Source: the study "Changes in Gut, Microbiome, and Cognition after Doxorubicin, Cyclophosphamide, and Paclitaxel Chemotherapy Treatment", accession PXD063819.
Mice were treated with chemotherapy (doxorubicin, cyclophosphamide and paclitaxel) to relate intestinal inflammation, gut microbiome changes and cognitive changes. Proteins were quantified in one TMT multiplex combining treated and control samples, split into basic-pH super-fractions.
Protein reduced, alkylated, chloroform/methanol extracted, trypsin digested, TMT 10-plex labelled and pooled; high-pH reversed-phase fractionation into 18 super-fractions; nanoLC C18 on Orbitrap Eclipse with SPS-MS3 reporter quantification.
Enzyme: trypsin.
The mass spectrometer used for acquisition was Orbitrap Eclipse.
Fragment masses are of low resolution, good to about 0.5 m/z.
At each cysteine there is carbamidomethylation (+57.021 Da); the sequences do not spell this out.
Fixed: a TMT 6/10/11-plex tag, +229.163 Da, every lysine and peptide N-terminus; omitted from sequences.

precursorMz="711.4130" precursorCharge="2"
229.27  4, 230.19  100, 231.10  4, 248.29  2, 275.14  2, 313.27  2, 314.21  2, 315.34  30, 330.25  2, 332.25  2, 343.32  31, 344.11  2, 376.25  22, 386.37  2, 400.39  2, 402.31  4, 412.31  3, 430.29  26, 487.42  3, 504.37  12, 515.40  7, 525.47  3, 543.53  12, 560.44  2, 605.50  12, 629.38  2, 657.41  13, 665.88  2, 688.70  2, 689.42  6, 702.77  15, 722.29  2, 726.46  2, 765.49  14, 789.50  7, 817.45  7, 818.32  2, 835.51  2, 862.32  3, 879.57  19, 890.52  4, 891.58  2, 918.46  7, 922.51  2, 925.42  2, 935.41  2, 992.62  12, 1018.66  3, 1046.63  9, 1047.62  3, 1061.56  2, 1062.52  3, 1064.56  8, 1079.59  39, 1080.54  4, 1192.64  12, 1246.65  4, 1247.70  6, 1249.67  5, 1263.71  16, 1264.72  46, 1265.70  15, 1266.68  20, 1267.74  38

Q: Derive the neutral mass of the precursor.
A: With 1.00728 as the proton mass, (m/z − 1.00728) × 2 = 1420.811 Da.

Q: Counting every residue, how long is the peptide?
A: It has 8 residues.

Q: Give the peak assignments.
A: {"376.25": "y1 +K", "504.37": "y2 +Q", "605.50": "y3 +T", "765.49": "y4 +C", "879.57": "y5 +N", "992.62": "y6 +L", "1079.59": "y7 +S", "343.32": "b1 +I", "430.29": "b2 +S", "543.53": "b3 +L", "657.41": "b4 +N", "817.45": "b5 +C", "918.46": "b6 +T", "1046.63": "b7 +Q", "487.42": "y2-17", "1061.56": "y7-18", "1062.52": "y7-17", "412.31": "b2-18", "525.47": "b3-18", "315.34": "a1", "402.31": "a2", "515.40": "a3", "789.50": "a5", "890.52": "a6", "1018.66": "a7", "702.77": "precursor-18^2", "818.32": "b5+i", "1047.62": "b7+i", "1080.54": "y7+i"}

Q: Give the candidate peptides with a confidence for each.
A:
1. ISLNCTQK, probability 0.99

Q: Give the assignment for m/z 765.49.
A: The peak at m/z 765.49 is the ion y4, which here means the last 4 residues (CTQK), charge 1+.

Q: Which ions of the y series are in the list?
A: y1, y2, y3, y4, y5, y6 and y7.

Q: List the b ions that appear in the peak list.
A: b1, b2, b3, b4, b5, b6 and b7.